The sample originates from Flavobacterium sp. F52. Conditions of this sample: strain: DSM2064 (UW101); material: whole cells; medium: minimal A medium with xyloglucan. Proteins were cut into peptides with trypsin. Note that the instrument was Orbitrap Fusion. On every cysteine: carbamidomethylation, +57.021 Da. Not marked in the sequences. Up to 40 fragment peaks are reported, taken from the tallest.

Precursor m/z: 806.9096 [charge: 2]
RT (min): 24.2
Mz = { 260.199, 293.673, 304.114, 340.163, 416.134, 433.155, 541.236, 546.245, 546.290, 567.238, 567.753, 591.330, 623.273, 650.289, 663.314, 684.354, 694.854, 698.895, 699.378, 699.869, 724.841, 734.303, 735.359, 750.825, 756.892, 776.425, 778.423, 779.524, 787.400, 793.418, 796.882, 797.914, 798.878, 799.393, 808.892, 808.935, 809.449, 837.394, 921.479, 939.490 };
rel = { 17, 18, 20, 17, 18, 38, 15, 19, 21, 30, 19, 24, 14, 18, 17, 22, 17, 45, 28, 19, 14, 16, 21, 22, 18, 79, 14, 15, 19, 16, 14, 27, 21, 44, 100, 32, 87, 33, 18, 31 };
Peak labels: 260.20 [y2], 776.43 [y6], 939.49 [y7], 304.11 [b3], 433.16 [b4], 546.25 [b5], 837.39 [b7], 797.91 [precursor-H2O++]
Possible peptides:
* TDSEIKYPQYQLK 0.99
Bonds covered: 6 of 12 | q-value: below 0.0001 | Precursor neutral mass: 1611.805 Da | Residues the ladder does not order: T1-S3, P8-Q11, L12-K13